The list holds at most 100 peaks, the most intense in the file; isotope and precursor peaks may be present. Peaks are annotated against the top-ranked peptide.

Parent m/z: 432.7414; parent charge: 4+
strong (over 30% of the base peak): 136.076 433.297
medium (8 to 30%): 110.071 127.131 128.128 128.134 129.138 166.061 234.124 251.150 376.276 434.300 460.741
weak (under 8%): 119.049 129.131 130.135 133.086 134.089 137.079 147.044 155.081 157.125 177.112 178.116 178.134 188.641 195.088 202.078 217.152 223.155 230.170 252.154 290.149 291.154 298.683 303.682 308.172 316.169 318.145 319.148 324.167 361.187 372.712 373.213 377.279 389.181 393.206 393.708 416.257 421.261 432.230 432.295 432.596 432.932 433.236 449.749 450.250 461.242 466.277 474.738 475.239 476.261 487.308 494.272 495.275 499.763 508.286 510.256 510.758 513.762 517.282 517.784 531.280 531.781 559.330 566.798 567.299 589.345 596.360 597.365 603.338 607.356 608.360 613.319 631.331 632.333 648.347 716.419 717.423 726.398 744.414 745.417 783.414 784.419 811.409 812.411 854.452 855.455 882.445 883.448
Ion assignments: 136.08 (immonium Y), 110.07 (immonium H), 251.15 (b2), 376.28 (y1), 128.13 (tag reporter), 127.13 (tag reporter), 128.13 (tag reporter), 129.14 (tag reporter), 130.14 (tag reporter), 318.15 (internal PGY), 129.13 (tag reporter), 155.08 (internal PG), 137.08 (immonium Y M+1), 449.75 (b9++), 230.17 (tag ion), 744.41 (b7), 596.36 (y3), 223.16 (a2), 531.28 (b10++), 607.36 (b6), 372.71 (b7++), 308.17 (b3), 389.18 (internal PGYA), 531.78 (b10++ M+1), 716.42 (a7), 450.25 (b9++ M+1), 188.64 (y1++), 377.28 (y1 M+1), 589.35 (b6-H2O), 373.21 (b7++ M+1), 745.42 (b7 M+1), 217.15 (y2++), 252.15 (b2 M+1), 566.80 (b11++), 597.37 (y3 M+1), 608.36 (b6 M+1), 324.17 (internal SVH), 195.09 (internal HG), 319.15 (internal PGY M+1), 567.30 (b11++ M+1), 508.29 (b5), 298.68 (y3++), 717.42 (a7 M+1), 726.40 (b7-H2O)
Assignment: IHGLSVHPGYAYGK(+229.16) (0.99)
Modifications: a TMT 6/10/11-plex tag on K14
Molecular formula: C78[13C]4H123N20[15N]O20
Calculated mass: 1726.9358 Da
Mass error: +0.4 ppm
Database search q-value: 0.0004
Residues the ladder does not order: I1-H2, L4-S5, P8-G9

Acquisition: organism=Chryseobacterium sp. P567. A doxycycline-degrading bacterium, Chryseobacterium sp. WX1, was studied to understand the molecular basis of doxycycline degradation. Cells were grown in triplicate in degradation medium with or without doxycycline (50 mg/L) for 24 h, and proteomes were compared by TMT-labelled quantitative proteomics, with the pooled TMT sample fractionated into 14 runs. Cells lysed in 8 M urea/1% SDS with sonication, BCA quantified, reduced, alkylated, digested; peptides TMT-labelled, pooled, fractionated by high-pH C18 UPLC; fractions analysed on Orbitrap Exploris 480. Experimental condition: strain: WX1; material: cells; time: 24 h; medium: doxycycline degradation medium. The sample was digested using trypsin. Spectra from Orbitrap Exploris 480, fragmentation method HCD.